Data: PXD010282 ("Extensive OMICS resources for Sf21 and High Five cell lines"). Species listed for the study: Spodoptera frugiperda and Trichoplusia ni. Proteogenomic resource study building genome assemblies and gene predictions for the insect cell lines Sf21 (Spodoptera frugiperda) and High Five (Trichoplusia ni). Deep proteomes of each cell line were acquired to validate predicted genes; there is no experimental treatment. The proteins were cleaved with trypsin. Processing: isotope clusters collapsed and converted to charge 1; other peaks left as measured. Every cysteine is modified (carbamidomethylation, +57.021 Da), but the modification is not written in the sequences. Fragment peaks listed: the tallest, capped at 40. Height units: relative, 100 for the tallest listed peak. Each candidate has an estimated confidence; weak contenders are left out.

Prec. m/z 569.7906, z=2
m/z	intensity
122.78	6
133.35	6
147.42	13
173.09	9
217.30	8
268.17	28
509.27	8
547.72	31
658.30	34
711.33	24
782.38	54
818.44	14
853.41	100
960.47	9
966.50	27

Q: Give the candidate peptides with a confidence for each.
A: ATIAASDAYQK
Conf.: very strong, 99%
Also possible: none close

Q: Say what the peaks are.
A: b2 = 173.09; b3-H2O = 268.17; y4 = 509.27; y6 = 711.33; y7 = 782.38; y8 = 853.41; y9 = 966.50

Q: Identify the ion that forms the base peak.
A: m/z 853.41 is due to y8, that is, the last 8 residues (AASDAYQK), charge 1+.

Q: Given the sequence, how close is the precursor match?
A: The theoretical value, m/z 569.7906, yields a relative error of 0.0 ppm.

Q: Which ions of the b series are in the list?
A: b2.

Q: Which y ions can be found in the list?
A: y4, y6, y7, y8 and y9.